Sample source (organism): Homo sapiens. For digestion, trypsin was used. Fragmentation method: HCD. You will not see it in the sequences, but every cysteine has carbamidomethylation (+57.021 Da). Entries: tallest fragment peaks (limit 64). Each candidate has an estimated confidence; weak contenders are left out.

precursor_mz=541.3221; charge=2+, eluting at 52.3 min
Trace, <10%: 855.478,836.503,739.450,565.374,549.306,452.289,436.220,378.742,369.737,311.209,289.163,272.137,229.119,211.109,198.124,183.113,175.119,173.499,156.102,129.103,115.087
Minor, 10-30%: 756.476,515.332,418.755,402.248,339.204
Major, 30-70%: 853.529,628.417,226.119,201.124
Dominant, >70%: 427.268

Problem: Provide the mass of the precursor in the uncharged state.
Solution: (m/z − 1.00728) × 2 = 1080.630 Da.

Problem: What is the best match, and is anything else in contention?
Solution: EVPQILINR [high, 99%]

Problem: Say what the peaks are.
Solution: 175.119 [y_1], 198.124 [internal-PQ-28], 201.124 [a_2], 211.109 [b_2-18], 226.119 [internal-PQ], 229.119 [b_2], 272.137 [y_2-17], 289.163 [y_2], 339.204 [internal-PQI], 378.742 [y_6^2+], 402.248 [y_3], 418.755 [y_7-17^2+], 427.268 [y_7^2+], 436.220 [b_4-18], 452.289 [internal-PQIL], 515.332 [y_4], 549.306 [b_5-18], 565.374 [internal-PQILI], 628.417 [y_5], 739.450 [y_6-17], 756.476 [y_6], 836.503 [y_7-17], 853.529 [y_7]

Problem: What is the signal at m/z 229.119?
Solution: m/z 229.119 is b_2: the first 2 residues (EV), charge 1+.

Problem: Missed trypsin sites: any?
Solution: Zero missed sites.